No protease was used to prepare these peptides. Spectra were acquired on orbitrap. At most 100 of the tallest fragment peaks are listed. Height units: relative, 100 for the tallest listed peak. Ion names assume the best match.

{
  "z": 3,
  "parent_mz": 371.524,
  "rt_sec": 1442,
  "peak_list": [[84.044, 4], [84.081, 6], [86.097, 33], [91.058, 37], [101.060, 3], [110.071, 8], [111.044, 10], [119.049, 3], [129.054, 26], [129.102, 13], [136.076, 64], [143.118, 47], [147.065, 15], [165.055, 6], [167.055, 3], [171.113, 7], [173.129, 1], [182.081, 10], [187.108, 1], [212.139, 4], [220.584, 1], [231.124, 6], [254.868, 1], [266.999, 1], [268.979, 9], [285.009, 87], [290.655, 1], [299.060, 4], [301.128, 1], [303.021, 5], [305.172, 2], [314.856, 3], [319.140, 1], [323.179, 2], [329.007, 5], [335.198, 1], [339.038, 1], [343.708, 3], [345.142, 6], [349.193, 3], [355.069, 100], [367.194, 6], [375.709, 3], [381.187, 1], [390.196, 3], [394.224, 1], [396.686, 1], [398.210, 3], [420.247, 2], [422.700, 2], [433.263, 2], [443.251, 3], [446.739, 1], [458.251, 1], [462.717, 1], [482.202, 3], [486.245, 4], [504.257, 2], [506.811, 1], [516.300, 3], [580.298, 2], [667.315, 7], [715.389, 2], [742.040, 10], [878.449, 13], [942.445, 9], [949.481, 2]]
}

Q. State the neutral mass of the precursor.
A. It is 1111.550 Da, since (m/z − 1.00728) × 3 gives that value.

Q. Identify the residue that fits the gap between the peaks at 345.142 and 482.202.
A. The gap equals 137.060 and corresponds to histidine (H), which has a residue mass of 137.059.

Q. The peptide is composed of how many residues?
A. Length: 9 residues.

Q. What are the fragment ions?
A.
* 182.081 = y1
* 345.142 = y2
* 482.202 = y3
* 667.315 = y5
* 398.210 = y6++
* 942.445 = y7
* 171.113 = b2
* 878.449 = y7-CH4SO
* 486.245 = b5-NH3
* 375.709 = b7-H2O++
* 143.118 = a2
* 84.081 = immonium K-NH3
* 86.097 = immonium L/I
* 110.071 = immonium H
* 136.076 = immonium Y

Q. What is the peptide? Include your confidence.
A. GLM[+15.9949]KGKHYY, confident, 99%

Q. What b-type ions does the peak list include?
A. b2.

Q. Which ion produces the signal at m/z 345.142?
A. The ion observed at m/z 345.142 is y2. It represents the last 2 residues (YY), charge 1+.